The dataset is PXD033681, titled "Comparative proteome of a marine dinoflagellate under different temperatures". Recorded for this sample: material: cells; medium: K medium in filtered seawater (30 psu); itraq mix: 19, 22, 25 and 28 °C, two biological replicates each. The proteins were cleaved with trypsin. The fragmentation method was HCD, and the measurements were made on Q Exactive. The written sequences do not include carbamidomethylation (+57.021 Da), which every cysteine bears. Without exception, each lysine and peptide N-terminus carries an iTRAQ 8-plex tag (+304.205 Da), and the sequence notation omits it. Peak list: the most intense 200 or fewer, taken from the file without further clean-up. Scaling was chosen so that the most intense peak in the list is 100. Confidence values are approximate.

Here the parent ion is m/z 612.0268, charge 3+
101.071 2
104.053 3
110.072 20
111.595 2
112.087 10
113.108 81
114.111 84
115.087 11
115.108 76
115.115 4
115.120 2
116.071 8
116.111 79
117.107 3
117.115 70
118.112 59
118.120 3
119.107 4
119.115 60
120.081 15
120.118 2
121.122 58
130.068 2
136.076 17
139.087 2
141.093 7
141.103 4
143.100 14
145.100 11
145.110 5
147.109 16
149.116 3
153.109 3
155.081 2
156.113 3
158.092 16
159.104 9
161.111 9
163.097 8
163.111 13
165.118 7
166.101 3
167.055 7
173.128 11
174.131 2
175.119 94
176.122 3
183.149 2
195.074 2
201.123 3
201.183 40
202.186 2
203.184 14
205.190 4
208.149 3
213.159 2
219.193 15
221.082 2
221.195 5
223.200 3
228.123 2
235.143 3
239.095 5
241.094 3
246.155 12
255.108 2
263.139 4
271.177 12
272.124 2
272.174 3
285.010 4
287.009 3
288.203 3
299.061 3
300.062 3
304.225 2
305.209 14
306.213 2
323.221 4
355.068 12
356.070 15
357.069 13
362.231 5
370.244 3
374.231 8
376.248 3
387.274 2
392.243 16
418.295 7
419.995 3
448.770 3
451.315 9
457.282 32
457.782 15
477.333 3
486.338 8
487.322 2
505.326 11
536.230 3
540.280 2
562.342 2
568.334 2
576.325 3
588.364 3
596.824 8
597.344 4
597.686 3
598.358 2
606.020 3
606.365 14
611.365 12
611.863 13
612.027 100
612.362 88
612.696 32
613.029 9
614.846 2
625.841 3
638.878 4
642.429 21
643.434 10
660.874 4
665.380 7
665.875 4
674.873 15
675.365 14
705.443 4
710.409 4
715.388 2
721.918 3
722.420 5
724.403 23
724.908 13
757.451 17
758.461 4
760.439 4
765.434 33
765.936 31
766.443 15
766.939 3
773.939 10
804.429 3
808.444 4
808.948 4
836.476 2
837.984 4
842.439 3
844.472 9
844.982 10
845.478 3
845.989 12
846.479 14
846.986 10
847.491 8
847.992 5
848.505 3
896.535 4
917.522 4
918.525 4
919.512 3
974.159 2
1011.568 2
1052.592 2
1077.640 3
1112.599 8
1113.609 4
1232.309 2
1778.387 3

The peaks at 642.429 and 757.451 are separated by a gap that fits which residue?
The separation is 115.022, consistent with aspartate (D) at residue mass 115.027.

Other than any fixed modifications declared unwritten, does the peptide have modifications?
No modifications to list.

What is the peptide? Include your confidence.
SITVTDRDGVVVLR, probability 0.99

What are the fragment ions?
112.087 (imm. R-NH3), 113.108 (reporter ion), 114.111 (reporter ion), 115.108 (reporter ion), 115.115 (reporter ion), 115.120 (reporter ion), 116.111 (reporter ion), 117.107 (reporter ion), 117.115 (reporter ion), 118.112 (reporter ion), 118.120 (reporter ion), 119.107 (reporter ion), 119.115 (reporter ion), 120.118 (reporter ion), 121.122 (reporter ion), 158.092 (y1-NH3), 173.128 (TV-CO internal), 174.131 (TV-CO internal isotope), 175.119 (y1), 176.122 (y1 isotope), 201.123 (TV internal), 213.159 (VL internal), 271.177 (y2-NH3), 272.124 (DGV internal), 288.203 (y2), 370.244 (y3-NH3), 387.274 (y3), 392.243 (b1), 448.770 (y8-NH3²⁺), 457.282 (y8²⁺), 457.782 (y8²⁺ isotope), 477.333 (a2), 486.338 (y4), 487.322 (b2-H2O), 505.326 (b2), 588.364 (b3-H2O), 596.824 (b8²⁺), 606.020 (prec-H2O³⁺), 606.365 (b3), 612.027 (prec³⁺), 612.362 (prec³⁺ isotope), 612.696 (prec³⁺ 2nd isotope), 613.029 (prec³⁺ 3rd isotope), 614.846 (y11²⁺), 642.429 (y6), 643.434 (y6 isotope), 665.380 (y12²⁺), 674.873 (b10²⁺), 705.443 (b4), 715.388 (b11-H2O²⁺), 721.918 (y13²⁺), 722.420 (y13²⁺ isotope), 724.403 (b11²⁺), 724.908 (b11²⁺ isotope), 757.451 (y7), 765.434 (b12-NH3²⁺), 765.936 (b12-NH3²⁺ isotope), 766.443 (b12-NH3²⁺ 2nd isotope), 766.939 (b12-NH3²⁺ 3rd isotope), 773.939 (b12²⁺), 896.535 (y8-NH3), 1011.568 (y9-NH3), 1112.599 (y10-NH3), 1113.609 (y10-NH3 isotope)

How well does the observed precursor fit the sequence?
The deviation from the calculated m/z of 612.0282 is -2.2 ppm.

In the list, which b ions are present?
b1, b2, b3, b4, b8, b10, b11 and b12.

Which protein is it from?
Roadblock/LAMTOR2 domain-containing protein (PCOR1329_LOCUS60581, A0ABN9VU32, Prorocentrum cordatum), residues 66 to 79.

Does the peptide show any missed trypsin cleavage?
Number missed: 1, directly after R7.